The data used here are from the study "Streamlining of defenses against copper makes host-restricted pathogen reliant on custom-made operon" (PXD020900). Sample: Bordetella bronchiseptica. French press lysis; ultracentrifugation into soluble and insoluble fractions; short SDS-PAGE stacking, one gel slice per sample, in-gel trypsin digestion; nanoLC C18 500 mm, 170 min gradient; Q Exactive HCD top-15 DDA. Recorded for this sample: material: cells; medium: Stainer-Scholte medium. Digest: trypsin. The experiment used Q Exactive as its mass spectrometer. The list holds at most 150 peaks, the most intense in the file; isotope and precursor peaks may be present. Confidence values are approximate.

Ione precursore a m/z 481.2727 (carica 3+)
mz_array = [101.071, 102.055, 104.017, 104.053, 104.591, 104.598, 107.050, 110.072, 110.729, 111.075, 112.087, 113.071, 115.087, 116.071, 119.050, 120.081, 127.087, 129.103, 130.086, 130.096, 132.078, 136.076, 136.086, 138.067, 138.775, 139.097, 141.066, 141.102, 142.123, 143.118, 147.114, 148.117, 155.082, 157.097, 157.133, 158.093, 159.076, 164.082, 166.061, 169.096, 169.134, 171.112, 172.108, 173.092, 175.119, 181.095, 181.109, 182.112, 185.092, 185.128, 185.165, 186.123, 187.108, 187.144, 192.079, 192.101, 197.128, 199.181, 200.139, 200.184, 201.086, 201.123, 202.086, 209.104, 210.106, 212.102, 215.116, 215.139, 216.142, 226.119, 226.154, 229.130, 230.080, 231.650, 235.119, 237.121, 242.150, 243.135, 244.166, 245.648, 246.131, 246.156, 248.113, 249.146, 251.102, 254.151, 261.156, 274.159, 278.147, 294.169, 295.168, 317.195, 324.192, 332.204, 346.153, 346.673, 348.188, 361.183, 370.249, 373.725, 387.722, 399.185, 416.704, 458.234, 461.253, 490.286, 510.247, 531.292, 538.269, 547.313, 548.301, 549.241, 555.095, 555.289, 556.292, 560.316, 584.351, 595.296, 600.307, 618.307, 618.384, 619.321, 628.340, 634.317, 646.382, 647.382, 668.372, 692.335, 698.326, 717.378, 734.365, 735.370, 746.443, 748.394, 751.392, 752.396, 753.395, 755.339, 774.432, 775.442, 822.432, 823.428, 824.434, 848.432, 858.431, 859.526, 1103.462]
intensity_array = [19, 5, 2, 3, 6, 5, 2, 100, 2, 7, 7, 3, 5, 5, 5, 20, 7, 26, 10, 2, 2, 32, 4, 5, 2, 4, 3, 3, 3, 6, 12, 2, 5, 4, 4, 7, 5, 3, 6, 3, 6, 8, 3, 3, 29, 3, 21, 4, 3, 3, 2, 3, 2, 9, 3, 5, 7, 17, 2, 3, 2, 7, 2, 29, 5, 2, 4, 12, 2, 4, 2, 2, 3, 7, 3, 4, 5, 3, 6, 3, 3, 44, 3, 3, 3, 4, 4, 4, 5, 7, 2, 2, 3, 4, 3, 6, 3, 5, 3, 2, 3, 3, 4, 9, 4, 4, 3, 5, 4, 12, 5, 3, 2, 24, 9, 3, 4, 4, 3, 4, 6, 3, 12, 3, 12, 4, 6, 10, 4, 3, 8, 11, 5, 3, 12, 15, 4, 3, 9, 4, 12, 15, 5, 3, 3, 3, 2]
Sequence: RHPVGVQLPPDAR 0.99
PTMs: none; Molecular formula: C63H104N22O17; Calculated monoisotopic mass: 1440.7950 Da; Bonds covered: 10 of 12; Source protein: PF06073 family protein (L490_0143, A0ABR4RJI6); Taxon: Bordetella bronchiseptica; Precursor neutral mass: 1440.796 Da
Peak identities:
ion	m/z
y(1)+	175.119
y(2)+	246.156
y(3)+	361.183
y(3)++	181.095
y(4)+	458.234
y(5)+	555.289
y(5)++	278.147
y(6)+	668.372
b(2)+	294.169
b(4)+	490.286
b(4)++	245.648
b(5)+	547.313
b(5)++	274.159
b(6)+	646.382
b(7)+	774.432
b(7)++	387.722
y(1)-NH3+	158.093
y(2)-NH3+	229.130
y(5)-NH3+	538.269
b(3)-H2O++	187.108
a(6)+	618.384
a(7)+	746.443
int PVG	254.151
imm. Q	101.071
imm. H	110.072
imm. R-NH3	112.087
imm. H iso1	111.075
y(5)+ iso1	556.292
b(6)+ iso1	647.382